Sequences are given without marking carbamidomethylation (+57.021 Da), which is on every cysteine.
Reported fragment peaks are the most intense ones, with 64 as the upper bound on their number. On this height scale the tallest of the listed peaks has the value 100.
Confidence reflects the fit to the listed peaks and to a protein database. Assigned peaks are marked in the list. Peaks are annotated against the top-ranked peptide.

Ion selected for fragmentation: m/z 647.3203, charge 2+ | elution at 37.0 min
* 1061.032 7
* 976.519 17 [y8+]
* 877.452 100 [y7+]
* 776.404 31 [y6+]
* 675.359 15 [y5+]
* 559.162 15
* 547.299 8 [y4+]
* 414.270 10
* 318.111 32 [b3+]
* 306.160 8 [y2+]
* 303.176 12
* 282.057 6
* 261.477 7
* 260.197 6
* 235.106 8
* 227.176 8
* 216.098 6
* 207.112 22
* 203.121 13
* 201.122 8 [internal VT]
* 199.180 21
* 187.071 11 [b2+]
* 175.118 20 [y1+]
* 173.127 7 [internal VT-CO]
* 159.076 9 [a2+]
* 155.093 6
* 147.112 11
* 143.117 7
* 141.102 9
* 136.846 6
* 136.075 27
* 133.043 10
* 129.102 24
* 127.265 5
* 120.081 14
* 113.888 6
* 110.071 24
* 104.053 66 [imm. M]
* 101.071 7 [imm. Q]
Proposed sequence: ADMVTTQQLMR
How sure: high, 99%
Mods: none
Molecular formula: C52H92N16O18S2
Calculated monoisotopic mass: 1292.6217 Da
Bonds covered: 8 of 10
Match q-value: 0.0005
Precursor neutral mass: 1292.626 Da

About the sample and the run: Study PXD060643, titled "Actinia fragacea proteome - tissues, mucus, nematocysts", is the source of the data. The sample was prepared from Actinia fragacea. The protease here was trypsin. The instrument was Q Exactive HF.